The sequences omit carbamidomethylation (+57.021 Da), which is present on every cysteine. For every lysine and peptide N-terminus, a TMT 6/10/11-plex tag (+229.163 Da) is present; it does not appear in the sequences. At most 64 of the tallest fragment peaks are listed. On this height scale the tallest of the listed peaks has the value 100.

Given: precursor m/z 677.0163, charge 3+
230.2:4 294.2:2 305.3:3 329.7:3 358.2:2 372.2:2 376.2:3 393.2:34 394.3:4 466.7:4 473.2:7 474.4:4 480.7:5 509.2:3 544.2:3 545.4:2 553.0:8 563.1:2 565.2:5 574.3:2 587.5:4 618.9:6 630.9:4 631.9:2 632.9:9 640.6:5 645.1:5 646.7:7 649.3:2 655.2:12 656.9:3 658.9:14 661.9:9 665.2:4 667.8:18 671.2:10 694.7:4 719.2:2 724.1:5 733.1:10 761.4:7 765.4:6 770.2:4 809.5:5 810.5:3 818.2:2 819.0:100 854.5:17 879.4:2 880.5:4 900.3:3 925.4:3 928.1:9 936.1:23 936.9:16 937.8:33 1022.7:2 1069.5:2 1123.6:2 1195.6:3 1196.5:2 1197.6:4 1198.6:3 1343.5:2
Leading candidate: KVGGCGSCSLGDAFR (very high)
Mods: only the fixed ones | Chemical formula: C79[13C]8H143N23[15N]2O26S2 | Bond coverage: 11 of 14 | Source protein: Fe-S cluster assembly protein DRE2 (DRE2, P36152) | Organism: Saccharomyces cerevisiae | Neutral mass: 2028.027 Da
Peak annotations: [(393.2, "y3"), (565.2, "y5"), (765.4, "y7"), (925.4, "y8"), (1069.5, "y10"), (1343.5, "y13"), (587.5, "b1"), (372.2, "b3++"), (553.0, "b7++"), (632.9, "b8++"), (733.1, "b10++"), (761.4, "b11++"), (819.0, "b12++"), (854.5, "b13++"), (928.1, "b14++"), (376.2, "y3-NH3"), (671.2, "precursor-H2O+++"), (394.3, "y3 iso1")]

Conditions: In terms of species, the sample is from Saccharomyces cerevisiae. Yeast proteome changes during the heat shock response were quantified with TMT 2-plex labelling to assess the precision of peptide-level quantitation using multinotch MS3. Each labelled mix combines two conditions, was fractionated by basic-pH reversed-phase chromatography, and was analysed as a series of fractions; three such experiments were run. Low-resolution MS/MS; allow 0.5 m/z on fragment masses.